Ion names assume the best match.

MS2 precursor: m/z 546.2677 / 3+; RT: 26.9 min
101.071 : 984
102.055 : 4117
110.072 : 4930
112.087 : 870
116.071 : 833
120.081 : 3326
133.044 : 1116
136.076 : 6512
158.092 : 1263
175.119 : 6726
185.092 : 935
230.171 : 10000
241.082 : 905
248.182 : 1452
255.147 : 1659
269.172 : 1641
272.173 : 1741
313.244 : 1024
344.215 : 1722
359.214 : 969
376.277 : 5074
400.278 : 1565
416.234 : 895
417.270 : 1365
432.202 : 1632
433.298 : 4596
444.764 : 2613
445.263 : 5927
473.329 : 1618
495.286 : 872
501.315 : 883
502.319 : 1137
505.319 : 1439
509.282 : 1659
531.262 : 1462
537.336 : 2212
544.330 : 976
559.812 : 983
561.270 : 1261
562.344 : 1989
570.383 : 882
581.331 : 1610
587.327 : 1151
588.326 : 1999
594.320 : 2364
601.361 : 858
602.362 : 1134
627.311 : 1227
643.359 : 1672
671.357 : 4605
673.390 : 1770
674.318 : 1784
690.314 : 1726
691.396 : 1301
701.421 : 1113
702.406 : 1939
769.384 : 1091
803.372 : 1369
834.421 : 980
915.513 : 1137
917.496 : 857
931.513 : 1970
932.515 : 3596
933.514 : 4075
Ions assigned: tag ion (230.17); y1 (175.12); imm. Y (136.08); b2 (445.26); b4 (671.36); imm. E (102.06); y2 (272.17); b1 (344.22); a4 (643.36); y2-NH3 (255.15); y3 (432.20); y6 (803.37); a2 (417.27); y1-NH3 (158.09); imm. C(cam) (133.04); b5 (834.42); imm. R-NH3 (112.09)
Peptide call: [+229.1629]-NTPEYEELC[+57.0215]PR (confidence 99%)
Precursor error: +2.9 ppm
Matched intensity: 39%
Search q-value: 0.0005
Source protein: Fibrillin-1 (FBN1, P35555)
Species: Homo sapiens
Observed mass: 1635.781 Da
Residues the ladder does not order: P3-E4, E6-L8

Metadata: The sample is from Homo sapiens. Experimental condition: run type: fraction series; material: synovial tissue; mixed groups: rheumatoid arthritis pools and osteoarthritis pools; extract: high pH reversed-phase peptide fraction. Enzyme used for proteolysis: trypsin. Fragmentation was carried out by HCD, with Q Exactive as the instrument.